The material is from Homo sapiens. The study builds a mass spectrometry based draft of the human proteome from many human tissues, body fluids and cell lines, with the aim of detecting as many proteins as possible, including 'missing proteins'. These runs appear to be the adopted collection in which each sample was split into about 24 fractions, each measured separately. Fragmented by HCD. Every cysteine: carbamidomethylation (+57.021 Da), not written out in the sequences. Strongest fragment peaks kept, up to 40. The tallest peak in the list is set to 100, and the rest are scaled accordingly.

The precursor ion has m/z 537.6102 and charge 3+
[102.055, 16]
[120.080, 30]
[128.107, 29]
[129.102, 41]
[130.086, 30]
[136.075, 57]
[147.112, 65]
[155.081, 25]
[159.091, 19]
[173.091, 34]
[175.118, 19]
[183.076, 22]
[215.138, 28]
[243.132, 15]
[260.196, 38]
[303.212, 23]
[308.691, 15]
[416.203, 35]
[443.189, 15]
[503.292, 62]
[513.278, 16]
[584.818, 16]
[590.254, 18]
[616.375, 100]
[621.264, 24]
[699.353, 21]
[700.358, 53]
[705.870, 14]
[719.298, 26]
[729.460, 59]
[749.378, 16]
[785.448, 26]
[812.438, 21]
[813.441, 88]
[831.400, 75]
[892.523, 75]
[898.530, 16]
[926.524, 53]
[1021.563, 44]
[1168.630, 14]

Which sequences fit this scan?
(ac)-ASGANFEYIIAEKR (confident, 99%)

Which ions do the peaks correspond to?
102.06 is E immonium | 120.08 is F immonium | 136.08 is Y immonium | 173.09 is a2 | 175.12 is y1 | 183.08 is b2-H2O | 303.21 is y2 | 308.69 is y5 2+ | 443.19 is b5 | 503.29 is y4 | 584.82 is y9 2+ | 590.25 is b6 | 616.38 is y5 | 705.87 is y12 2+ | 719.30 is b7 | 729.46 is y6 | 749.38 is y13 2+ | 892.52 is y7 | 1021.56 is y8 | 1168.63 is y9

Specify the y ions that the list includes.
y1, y2, y4, y5, y6, y7, y8, y9, y12 and y13.